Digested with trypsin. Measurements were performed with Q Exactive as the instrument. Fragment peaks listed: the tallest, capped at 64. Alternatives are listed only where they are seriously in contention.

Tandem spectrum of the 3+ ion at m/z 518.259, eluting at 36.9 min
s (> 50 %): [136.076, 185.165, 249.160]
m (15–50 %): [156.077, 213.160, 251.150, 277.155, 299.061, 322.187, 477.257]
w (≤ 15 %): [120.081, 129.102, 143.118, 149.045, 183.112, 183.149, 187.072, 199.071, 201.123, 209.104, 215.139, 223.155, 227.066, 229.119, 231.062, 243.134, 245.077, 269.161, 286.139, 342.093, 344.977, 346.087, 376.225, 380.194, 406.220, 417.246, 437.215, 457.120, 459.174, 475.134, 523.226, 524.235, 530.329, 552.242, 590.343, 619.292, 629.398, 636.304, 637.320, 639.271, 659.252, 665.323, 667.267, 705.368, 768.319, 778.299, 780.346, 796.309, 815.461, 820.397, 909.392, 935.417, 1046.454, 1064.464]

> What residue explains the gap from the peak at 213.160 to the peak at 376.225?
The residue mass of tyrosine (Y) is 163.063, which matches the gap of 163.065.

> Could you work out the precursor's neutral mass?
It is 1551.755 Da, since (m/z − 1.00728) × 3 gives that value.

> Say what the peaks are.
156.077 = y1 +H, 269.161 = y2 +I, 406.220 = y3 +H, 477.257 = y4 +A, 590.343 = y5 +I, 705.368 = y6 +D, 820.397 = y7 +D, 935.417 = y8 +D, 1064.464 = y9 +E, 213.160 = b2 +VL, 376.225 = b3 +Y, 251.150 = y2-H2O, 1046.454 = y9-H2O, 185.165 = a2, 201.123 = int DI-CO, 209.104 = int AH, 215.139 = int LE-CO, 227.066 = int ED-H2O, 229.119 = int DI, 231.062 = int DD, 243.134 = int LE, 245.077 = int ED, 249.160 = int LY-CO, 277.155 = int LY, 322.187 = int IAH, 346.087 = int DDD, 437.215 = int DIAH, 459.174 = int DDDI, 475.134 = int EDDD, 136.076 = imm Y

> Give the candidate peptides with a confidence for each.
VLYLEDDDIAHIH, probability 0.99

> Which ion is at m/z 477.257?
The ion y4 gives the peak at m/z 477.257; it corresponds to the last 4 residues (AHIH), charge 1+.